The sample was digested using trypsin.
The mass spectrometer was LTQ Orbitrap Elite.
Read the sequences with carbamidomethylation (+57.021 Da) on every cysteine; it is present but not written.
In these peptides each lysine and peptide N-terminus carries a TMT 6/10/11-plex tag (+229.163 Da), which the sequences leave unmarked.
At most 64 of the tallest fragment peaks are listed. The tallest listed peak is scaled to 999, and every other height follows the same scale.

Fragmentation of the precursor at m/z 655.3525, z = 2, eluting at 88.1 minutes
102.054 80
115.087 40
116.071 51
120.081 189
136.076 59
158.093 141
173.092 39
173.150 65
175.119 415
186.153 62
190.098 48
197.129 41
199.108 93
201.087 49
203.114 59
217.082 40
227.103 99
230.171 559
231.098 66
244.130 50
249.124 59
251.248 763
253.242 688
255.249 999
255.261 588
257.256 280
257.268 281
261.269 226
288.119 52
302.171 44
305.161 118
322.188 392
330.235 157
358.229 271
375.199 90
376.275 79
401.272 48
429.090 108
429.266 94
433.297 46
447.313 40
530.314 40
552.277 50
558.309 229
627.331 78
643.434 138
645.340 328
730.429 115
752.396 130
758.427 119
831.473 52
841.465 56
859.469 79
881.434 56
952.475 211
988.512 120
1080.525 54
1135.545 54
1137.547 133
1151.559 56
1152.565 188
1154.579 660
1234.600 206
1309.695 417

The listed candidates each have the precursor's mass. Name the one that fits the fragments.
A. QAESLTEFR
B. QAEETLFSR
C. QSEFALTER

The answer is QAESLTEFR, option A.

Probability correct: 99%
Peaks accounted for:
175.119,y1
322.188,y2
552.277,y4
752.396,y6
881.434,y7
952.475,y8
358.229,b1
429.266,b2
558.309,b3
645.340,b4
758.427,b5
859.469,b6
988.512,b7
158.093,y1-NH3
305.161,y2-NH3
627.331,b4-H2O
841.465,b6-H2O
330.235,a1
401.272,a2
530.314,a3
730.429,a5
831.473,a6
1309.695,precursor
288.119,int. AES
302.171,int. SLT
102.054,E immonium
120.081,F immonium
230.171,cleaved tag